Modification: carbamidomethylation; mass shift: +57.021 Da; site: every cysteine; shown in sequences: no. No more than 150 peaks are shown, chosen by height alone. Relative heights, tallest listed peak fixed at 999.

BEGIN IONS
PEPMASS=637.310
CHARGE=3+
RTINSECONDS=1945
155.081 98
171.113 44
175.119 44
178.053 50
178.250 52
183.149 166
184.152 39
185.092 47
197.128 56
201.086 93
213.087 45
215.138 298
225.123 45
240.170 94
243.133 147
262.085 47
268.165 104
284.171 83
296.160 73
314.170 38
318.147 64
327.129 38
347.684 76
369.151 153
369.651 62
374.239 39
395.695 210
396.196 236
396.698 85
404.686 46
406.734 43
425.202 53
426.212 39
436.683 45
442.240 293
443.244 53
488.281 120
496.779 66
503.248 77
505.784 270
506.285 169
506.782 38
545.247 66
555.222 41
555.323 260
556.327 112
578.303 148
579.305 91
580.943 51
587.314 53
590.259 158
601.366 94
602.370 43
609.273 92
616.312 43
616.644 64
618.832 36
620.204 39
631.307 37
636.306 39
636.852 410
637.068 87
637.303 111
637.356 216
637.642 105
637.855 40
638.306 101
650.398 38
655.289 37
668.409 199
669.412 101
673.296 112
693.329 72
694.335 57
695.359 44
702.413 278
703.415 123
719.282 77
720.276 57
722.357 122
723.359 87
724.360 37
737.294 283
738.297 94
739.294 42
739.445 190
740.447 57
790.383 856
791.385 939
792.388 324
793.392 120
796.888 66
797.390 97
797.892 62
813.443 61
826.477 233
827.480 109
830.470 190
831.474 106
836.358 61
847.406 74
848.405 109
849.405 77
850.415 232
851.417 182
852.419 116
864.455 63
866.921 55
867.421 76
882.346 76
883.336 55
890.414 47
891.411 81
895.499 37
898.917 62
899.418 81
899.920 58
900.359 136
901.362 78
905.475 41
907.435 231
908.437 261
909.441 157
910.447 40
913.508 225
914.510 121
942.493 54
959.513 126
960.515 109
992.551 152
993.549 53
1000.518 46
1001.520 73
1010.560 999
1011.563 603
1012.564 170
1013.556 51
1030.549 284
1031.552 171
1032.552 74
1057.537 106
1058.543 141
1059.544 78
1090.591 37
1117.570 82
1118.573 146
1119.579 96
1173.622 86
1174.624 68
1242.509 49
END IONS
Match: LGM(+15.99)GTNM(+15.99)YPSSALLGTHK [almost certain]
Intensity explained: 37% | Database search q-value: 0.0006 | Measured neutral mass: 1908.908 Da | Residues the ladder does not order: G4-N6, G15-T16, H17-K18
Fragment assignments:
284.17  y2
442.24  y4
555.32  y5
668.41  y6
739.45  y7
826.48  y8
913.51  y9
1010.56  y10
505.78  y10^2
1173.62  y11
587.31  y11^2
796.89  y15^2
898.92  y17^2
171.11  b2
318.15  b3
590.26  b6
737.29  b7
900.36  b8
1242.51  b12
650.40  y6-H2O
895.50  y9-H2O
992.55  y10-H2O
496.78  y10-H2O^2
866.92  y17-CH4SO^2
673.30  b7-CH4SO
719.28  b7-H2O
836.36  b8-CH4SO
882.35  b8-H2O
883.34  b8-NH3
631.31  prec-H2O^3
262.09  internal-GM(+15.99)G
443.24  y4 13C
506.29  y10^2 13C
556.33  y5 13C
669.41  y6 13C
738.30  b7 13C
739.29  b7 13C2
740.45  y7 13C
797.39  y15^2 13C
797.89  y15^2 13C2
827.48  y8 13C
867.42  y17-CH4SO^2 13C
899.42  y17^2 13C
899.92  y17^2 13C2
901.36  b8 13C
914.51  y9 13C
993.55  y10-H2O 13C
1011.56  y10 13C
1012.56  y10 13C2
1174.62  y11 13C

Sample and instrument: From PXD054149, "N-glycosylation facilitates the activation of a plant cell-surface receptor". Taxonomy: Arabidopsis thaliana. Conditions of this sample: material: seedlings, MIK2-HA gel band; genotype: 35S::MIK2-HA overexpression; time: 2 weeks; medium: 1/2 MS plates; extract: anti-HA immunoprecipitation, in-gel trypsin digest. Digestion was done with trypsin. Run on Orbitrap Fusion Lumos, fragmented with HCD.